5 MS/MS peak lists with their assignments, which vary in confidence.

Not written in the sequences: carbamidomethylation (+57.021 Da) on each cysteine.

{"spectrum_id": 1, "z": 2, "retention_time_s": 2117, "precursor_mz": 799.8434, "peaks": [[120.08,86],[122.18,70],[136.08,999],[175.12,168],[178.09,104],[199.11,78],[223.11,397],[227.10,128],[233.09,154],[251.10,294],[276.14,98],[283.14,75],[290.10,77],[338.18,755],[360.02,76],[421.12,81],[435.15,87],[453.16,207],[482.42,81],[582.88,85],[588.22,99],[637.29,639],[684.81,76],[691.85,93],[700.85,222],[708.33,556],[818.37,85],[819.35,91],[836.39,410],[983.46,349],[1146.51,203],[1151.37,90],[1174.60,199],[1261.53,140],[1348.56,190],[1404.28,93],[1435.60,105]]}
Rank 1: YSSDYFQAPSDYR (99%)
Interpreted peaks: y1 = 175.12, y2 = 338.18, y5 = 637.29, y6 = 708.33, y7 = 836.39, y8 = 983.46, y9 = 1146.51, y10 = 1261.53, y11 = 1348.56, y12 = 1435.60, b2 = 251.10, b4 = 453.16, y7-H2O = 818.37, y7-NH3 = 819.35, b2-H2O = 233.09, b4-H2O = 435.15, a2 = 223.11, int. FQ = 276.14, int. SSD = 290.10, Imm-F = 120.08, Imm-Y = 136.08

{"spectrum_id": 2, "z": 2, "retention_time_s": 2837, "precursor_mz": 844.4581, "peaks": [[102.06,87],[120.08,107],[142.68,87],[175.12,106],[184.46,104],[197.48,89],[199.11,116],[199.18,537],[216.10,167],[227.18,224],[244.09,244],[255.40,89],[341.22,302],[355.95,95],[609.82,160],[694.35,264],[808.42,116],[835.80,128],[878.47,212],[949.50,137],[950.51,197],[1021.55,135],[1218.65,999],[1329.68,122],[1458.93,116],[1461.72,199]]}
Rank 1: IINEPTAAAIAYGLDR (90%)
Interpreted peaks: y1 = 175.12, y6 = 694.35, y8 = 878.47, y9 = 949.50, y12 = 1218.65, y12++ = 609.82, y14 = 1461.72, b2 = 227.18, b3 = 341.22, y13-H2O = 1329.68, a2 = 199.18, int. PT = 199.11, int. NE-CO = 216.10, int. NE = 244.09, Imm-E = 102.06

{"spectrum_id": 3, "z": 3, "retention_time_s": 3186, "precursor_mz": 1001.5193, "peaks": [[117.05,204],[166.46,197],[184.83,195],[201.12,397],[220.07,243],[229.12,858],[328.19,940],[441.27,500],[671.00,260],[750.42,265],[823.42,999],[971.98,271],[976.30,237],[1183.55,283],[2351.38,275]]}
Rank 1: DLVILLYETALLSSGFSLEDPQTHANR (60%)
Interpreted peaks: y7 = 823.42, y18++ = 971.98, b2 = 229.12, b3 = 328.19, b4 = 441.27, a2 = 201.12

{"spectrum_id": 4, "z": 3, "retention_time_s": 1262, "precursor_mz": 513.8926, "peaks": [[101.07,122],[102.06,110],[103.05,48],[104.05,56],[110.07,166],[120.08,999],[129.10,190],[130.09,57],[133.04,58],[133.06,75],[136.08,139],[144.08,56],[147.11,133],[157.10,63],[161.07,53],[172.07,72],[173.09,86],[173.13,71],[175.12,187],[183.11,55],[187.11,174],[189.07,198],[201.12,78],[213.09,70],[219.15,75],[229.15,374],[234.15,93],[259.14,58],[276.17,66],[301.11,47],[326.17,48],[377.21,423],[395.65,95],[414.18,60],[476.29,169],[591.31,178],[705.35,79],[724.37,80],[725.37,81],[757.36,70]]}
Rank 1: FEHCNFNDVTTR (98%)
Interpreted peaks: y1 = 175.12, y2 = 276.17, y3 = 377.21, y4 = 476.29, y5 = 591.31, y6 = 705.35, b3 = 414.18, y2-NH3 = 259.14, int. VT-CO = 173.13, int. VT-H2O = 183.11, int. VT = 201.12, Imm-E = 102.06, Imm-H = 110.07, Imm-F = 120.08, Imm-C(cam) = 133.04

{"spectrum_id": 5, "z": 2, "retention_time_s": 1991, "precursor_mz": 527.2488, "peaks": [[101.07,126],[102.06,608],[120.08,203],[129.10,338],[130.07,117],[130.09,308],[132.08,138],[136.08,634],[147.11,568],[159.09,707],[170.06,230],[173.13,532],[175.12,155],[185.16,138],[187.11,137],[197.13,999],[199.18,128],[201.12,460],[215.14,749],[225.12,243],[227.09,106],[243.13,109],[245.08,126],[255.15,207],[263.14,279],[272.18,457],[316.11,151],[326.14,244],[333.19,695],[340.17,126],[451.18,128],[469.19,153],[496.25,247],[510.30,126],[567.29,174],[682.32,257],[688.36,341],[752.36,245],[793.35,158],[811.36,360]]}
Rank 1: ELEDAYWK (98%)
Interpreted peaks: y1 = 147.11, y2 = 333.19, y3 = 496.25, y4 = 567.29, y5 = 682.32, y6 = 811.36, b2 = 243.13, y1-H2O = 129.10, y1-NH3 = 130.09, y6-H2O = 793.35, b2-H2O = 225.12, b4-H2O = 469.19, a1 = 102.06, a2 = 215.14, int. ED = 245.08, int. EDA = 316.11, Imm-Y = 136.08, Imm-W = 159.09

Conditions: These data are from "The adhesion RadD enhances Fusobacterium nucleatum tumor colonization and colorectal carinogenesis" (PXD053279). Origin (species): Homo sapiens. The digest was prepared with trypsin. Fragmentation: HCD; instrument: Q Exactive HF.